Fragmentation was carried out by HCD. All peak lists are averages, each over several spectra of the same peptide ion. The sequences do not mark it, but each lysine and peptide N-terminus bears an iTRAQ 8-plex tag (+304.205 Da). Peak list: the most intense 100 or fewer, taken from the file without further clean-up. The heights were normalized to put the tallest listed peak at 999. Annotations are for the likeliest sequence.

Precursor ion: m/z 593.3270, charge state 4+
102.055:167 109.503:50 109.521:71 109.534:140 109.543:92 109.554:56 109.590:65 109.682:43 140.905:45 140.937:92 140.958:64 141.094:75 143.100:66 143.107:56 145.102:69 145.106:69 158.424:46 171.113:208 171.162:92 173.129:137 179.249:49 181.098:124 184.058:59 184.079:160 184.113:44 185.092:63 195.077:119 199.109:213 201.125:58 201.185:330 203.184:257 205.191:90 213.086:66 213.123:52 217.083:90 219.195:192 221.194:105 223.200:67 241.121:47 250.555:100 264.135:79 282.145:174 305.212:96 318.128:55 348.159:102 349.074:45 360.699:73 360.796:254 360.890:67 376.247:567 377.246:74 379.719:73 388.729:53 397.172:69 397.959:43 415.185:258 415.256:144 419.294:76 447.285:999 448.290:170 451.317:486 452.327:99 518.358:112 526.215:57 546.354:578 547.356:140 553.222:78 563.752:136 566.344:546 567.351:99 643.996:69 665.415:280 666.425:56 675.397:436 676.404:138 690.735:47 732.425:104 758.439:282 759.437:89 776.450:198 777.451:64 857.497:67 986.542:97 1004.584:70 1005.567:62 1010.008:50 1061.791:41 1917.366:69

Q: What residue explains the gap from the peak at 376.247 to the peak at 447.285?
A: The gap equals 71.038 and corresponds to alanine (A), which has a residue mass of 71.037.

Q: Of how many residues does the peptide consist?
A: The peptide has 17 residues.

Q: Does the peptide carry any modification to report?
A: No, none to report.

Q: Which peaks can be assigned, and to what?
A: {"451.317": "y1", "566.344": "y2", "665.415": "y3", "376.247": "b1", "447.285": "b2", "546.354": "b3", "675.397": "b4", "776.450": "b5", "758.439": "b5-H2O", "857.497": "b6-H2O", "986.542": "b7-H2O", "419.294": "a2", "518.358": "a3", "171.113": "AV internal", "173.129": "TV-CO internal", "181.098": "PT-H2O internal", "199.109": "PT internal", "201.125": "TV internal", "217.083": "TD internal", "318.128": "TTD internal", "415.185": "PTTD internal", "102.055": "imm E", "305.212": "tag ion", "377.246": "b1+i", "448.290": "b2+i", "452.327": "y1+i", "547.356": "b3+i", "567.351": "y2+i", "666.425": "y3+i", "676.404": "b4+i", "759.437": "b5-H2O+i", "777.451": "b5+i"}

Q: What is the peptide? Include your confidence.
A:
1) AAVETVEPTTDSSIVDK - confident

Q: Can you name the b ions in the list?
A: b1, b2, b3, b4 and b5.

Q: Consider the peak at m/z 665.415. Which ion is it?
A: The identity of the m/z 665.415 peak is y3: the last 3 residues (VDK), charge 1+.

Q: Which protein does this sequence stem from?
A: Transketolase-1, chloroplastic (TKL-1, Q8RWV0), residues 67 to 83.

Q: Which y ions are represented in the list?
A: y1, y2 and y3.